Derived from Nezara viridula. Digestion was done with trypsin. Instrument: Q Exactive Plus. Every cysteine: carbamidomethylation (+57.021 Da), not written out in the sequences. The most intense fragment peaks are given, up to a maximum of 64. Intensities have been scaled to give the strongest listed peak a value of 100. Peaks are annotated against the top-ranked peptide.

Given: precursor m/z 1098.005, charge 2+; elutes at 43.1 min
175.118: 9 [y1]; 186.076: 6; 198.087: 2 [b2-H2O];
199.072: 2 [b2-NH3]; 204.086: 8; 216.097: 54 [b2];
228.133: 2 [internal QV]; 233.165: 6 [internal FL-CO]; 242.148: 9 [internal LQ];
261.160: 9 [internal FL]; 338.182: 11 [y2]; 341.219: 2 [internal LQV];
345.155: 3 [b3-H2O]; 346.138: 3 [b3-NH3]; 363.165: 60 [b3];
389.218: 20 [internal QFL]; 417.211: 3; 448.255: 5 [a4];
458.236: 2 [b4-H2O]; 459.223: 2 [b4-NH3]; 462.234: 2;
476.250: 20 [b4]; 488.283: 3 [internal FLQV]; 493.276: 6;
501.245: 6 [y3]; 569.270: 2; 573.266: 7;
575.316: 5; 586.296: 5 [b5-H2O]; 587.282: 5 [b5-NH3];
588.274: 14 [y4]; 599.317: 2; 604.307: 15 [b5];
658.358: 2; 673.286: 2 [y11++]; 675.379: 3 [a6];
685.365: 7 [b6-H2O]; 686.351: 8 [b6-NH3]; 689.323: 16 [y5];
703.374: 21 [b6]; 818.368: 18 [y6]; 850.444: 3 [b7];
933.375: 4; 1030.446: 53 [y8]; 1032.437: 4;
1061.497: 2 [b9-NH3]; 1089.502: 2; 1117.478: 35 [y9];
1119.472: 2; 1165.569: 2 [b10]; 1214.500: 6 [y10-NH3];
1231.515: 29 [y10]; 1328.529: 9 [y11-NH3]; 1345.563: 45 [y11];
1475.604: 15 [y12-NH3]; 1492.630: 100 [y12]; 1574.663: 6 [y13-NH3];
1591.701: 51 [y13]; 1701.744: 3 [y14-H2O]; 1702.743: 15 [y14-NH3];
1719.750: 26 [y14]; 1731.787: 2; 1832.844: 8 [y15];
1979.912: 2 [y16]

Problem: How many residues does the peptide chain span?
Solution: The peptide has 18 residues.

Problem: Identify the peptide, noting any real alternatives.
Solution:
1. SQFLQVFNNSPDETSYYR | 0.99

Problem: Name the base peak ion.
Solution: At m/z 1492.630 the ion is y12, which denotes the last 12 residues (FNNSPDETSYYR), charge 1+.

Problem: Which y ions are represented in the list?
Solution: y1, y2, y3, y4, y5, y6, y8, y9, y10, y11, y12, y13, y14, y15 and y16.

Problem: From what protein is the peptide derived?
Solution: Protein transport protein SEC23 (NEZAVI_LOCUS3191, A0A9P0E633), residues 592 to 609.

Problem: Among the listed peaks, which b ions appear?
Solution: b2, b3, b4, b5, b6, b7 and b10.